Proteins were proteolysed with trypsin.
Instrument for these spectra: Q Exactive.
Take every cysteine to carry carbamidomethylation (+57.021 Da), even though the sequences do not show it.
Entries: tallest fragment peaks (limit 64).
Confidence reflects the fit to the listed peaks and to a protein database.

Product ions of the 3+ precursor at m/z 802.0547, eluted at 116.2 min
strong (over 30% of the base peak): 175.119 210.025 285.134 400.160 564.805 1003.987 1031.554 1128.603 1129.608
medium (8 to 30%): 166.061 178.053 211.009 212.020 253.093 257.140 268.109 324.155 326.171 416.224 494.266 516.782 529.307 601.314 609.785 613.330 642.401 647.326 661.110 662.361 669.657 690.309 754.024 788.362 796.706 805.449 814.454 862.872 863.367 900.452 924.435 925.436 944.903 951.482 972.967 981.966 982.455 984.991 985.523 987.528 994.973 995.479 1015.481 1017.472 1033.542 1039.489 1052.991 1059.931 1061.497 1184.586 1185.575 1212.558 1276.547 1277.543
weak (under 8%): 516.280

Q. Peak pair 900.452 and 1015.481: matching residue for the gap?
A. Gap: 115.029 | Match: aspartate (D) | Residue mass: 115.027

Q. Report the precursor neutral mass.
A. 2403.142 Da, i.e. (m/z − 1.00728) × 3.

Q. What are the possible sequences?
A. KGLEM(+15.99)DPIDCTPPEYILPGSR - 0.99

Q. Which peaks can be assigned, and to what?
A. y10(2+) (564.805) | y1 (175.119) | y10 13C (1129.608) | y10 (1128.603) | y9 (1031.554) | y4 (416.224) | b11 13C (1277.543) | b11 (1276.547) | b17(2+) 13C (995.479) | b9-CH4SO (951.482) | y7 (805.449) | b6 (690.309) | b9 (1015.481) | y5 (529.307) | b17(2+) (994.973) | y6 (642.401) | b8 (900.452) | internal PPE (324.155) | internal DPI (326.171) | b11-CH4SO (1212.558) | y9(2+) (516.280)

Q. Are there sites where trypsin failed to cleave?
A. n = 1; after K1.

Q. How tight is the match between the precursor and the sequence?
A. The error is -1.1 ppm, given a calculated m/z of 802.0556.

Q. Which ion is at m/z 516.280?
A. The ion at m/z 516.280 is y9(2+), corresponding to the last 9 residues (PEYILPGSR), charge 2+.